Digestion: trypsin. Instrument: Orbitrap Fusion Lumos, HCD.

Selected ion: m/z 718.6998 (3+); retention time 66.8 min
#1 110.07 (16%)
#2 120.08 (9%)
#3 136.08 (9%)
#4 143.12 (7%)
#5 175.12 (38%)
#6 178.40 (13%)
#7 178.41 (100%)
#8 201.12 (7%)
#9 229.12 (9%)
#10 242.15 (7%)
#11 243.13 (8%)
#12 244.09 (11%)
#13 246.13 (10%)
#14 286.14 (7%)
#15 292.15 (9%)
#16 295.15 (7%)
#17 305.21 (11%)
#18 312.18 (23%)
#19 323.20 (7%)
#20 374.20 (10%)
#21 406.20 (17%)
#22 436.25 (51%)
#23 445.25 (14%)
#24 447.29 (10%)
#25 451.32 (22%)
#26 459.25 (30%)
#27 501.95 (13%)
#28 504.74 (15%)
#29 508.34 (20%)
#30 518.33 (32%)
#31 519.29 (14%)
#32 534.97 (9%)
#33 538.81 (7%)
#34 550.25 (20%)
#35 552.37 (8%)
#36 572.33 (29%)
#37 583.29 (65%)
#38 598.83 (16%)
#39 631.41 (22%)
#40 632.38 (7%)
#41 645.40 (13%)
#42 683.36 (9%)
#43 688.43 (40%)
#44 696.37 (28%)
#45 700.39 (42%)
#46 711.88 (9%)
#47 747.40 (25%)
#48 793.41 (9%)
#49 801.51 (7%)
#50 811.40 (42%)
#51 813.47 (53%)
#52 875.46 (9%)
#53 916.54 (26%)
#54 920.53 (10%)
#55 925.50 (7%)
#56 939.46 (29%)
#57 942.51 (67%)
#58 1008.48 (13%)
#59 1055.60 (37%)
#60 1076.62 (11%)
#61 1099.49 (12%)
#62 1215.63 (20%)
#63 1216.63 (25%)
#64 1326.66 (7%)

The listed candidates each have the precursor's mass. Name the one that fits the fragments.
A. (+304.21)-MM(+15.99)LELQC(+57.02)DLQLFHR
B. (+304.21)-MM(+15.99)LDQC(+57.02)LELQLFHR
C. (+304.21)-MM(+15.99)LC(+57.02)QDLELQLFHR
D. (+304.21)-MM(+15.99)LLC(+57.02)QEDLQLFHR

B, namely (+304.21)-MM(+15.99)LDQC(+57.02)LELQLFHR. Totals of matched b and y ions: 9 for A, 15 for B, 12 for C and 9 for D.

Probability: 98%
Labelled peaks: Imm-H 110.07 | Imm-F 120.08 | y1 175.12 | internal LD-CO 201.12 | internal LD 229.12 | internal LQ 242.15 | internal LE 243.13 | internal DQ 244.09 | y2-NH3 295.15 | tag ion 305.21 | y2 312.18 | b1 436.25 | y3 459.25 | y8-H2O^2+ 519.29 | y4 572.33 | b2 583.29 | b3-CH4SO 632.38 | y5-NH3 683.36 | b3 696.37 | y5 700.39 | b4-CH4SO 747.40 | b4 811.40 | y6 813.47 | b5-CH4SO 875.46 | b5 939.46 | y7 942.51 | y8 1055.60 | b6 1099.49 | y9 1215.63 | y9 isotope 1216.63 | y10-NH3 1326.66